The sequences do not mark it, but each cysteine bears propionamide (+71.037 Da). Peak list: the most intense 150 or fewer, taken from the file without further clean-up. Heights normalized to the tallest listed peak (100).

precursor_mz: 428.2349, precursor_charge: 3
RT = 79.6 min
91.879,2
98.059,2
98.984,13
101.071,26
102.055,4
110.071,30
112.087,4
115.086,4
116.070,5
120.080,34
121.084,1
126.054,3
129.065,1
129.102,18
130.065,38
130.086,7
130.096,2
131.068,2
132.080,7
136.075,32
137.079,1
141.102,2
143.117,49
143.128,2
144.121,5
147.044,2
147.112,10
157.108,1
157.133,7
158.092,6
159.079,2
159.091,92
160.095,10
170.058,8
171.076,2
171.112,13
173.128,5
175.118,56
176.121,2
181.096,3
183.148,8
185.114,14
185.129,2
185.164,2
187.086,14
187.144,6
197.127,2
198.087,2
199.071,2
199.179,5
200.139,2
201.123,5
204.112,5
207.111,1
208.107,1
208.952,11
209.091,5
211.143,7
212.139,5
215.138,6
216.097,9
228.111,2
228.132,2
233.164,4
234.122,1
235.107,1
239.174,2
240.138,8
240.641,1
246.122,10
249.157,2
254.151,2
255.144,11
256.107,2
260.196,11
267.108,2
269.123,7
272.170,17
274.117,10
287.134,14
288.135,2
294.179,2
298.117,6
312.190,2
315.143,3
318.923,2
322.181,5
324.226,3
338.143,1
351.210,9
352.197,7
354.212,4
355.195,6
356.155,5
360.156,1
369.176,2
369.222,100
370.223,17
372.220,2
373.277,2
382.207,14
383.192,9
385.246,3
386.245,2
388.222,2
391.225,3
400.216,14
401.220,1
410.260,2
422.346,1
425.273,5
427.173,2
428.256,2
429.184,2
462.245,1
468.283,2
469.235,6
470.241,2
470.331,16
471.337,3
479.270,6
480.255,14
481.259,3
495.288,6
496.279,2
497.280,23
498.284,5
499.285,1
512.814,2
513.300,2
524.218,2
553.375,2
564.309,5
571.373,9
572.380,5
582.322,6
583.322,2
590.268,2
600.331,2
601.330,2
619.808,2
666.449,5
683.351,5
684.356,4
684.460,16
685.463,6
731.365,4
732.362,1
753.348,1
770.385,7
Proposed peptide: QSALISWQPPR
Assignment confidence: high
Modifications: none | Monoisotopic mass: 1281.6830 Da | Source protein: Tenascin-R (TNR, Q92752) | Protein positions: 1055-1065 | Organism: Homo sapiens | Precursor neutral mass: 1281.683 Da | Order not fixed by the main ion series: Q1-S2
Fragment assignments: y1 175.12; y2 272.17; y3 369.22; y3++ 185.11; y4 497.28; y6 770.39; b2 216.10; b3 287.13; b4 400.22; b5 513.30; b6 600.33; y1-H2O 157.11; y1-NH3 158.09; y2-NH3 255.14; y3-H2O 351.21; y3-NH3 352.20; y4-H2O 479.27; y4-NH3 480.26; b2-H2O 198.09; b2-NH3 199.07; b3-H2O 269.12; b4-H2O 382.21; b4-NH3 383.19; b5-H2O 495.29; b5-NH3 496.28; b6-H2O 582.32; a1 101.07; a4 372.22; internal AL-CO 157.13; internal IS-CO 173.13; internal AL 185.13; internal IS 201.12; internal SW-CO 246.12; internal SW-H2O 256.11; internal SW 274.12; internal WQ 315.14; internal SALI 385.25; imm R-NH3 112.09; imm W 159.09; imm W iso1 160.10; y1 iso1 176.12; b3 iso1 288.14; y3 iso1 370.22; b4 iso1 401.22; y4-NH3 iso1 481.26; y4 iso1 498.28; y4 iso2 499.29; b6-H2O iso1 583.32

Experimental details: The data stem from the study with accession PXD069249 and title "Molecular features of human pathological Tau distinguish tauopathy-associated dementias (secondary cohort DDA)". Derived from Homo sapiens. Sample details: material: brain tissue, Brodmann area 39; extract: sarkosyl-insoluble fraction; clinical group: corticobasal degeneration. For digestion, trypsin was used. Which instrument and fragmentation? Q Exactive HF and HCD.